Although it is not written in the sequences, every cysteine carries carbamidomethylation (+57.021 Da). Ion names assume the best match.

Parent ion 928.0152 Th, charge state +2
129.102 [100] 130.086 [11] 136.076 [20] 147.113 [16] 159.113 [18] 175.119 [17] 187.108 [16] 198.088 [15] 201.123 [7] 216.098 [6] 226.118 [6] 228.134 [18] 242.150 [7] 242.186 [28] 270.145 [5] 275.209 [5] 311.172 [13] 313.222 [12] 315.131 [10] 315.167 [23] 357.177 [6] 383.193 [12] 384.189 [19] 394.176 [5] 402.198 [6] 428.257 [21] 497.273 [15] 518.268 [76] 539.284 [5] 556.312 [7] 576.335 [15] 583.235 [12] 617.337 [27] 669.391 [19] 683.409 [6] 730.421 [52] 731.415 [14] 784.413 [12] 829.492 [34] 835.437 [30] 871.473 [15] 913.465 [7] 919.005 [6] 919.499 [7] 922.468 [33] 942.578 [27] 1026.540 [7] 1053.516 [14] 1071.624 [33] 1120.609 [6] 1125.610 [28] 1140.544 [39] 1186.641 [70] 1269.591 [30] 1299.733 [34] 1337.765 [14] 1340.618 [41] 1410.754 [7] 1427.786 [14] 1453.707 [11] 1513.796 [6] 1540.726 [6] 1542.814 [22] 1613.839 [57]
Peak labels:
- 175.119: y1
- 242.150: QI internal
- 242.186: b2
- 313.222: b3
- 315.131: ADQ internal
- 315.167: KAD internal
- 357.177: DQI internal
- 428.257: b4
- 518.268: y5
- 539.284: b5-NH3
- 556.312: b5
- 617.337: y6
- 669.391: b6
- 730.421: y7
- 784.413: b7
- 829.492: y8
- 871.473: y16 2+
- 913.465: b8
- 919.005: prec-H2O 2+
- 919.499: prec-NH3 2+
- 942.578: y9
- 1026.540: b9
- 1071.624: y10
- 1125.610: b10
- 1186.641: y11
- 1299.733: y12
- 1337.765: b12
- 1410.754: y13-NH3
- 1427.786: y13
- 1542.814: y14
- 1613.839: y15
What it could be: {"LKADQIDELVLVGGQTR": "confident"}
Chemical formula: C80H139N23O27; Monoisotopic mass: 1854.0211 Da; Mass error: -2.8 ppm; Share of listed intensity explained: 55%; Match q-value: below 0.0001; Organism: Myxococcus xanthus; Precursor neutral mass: 1854.016 Da; Order taken from the database: G13-T16

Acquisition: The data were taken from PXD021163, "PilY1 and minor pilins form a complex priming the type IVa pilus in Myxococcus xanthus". The sample material stems from Myxococcus xanthus DK 1622. Experimental condition: strain: DK1622 derivative. enzyme=trypsin. Spectra were acquired on Q Exactive.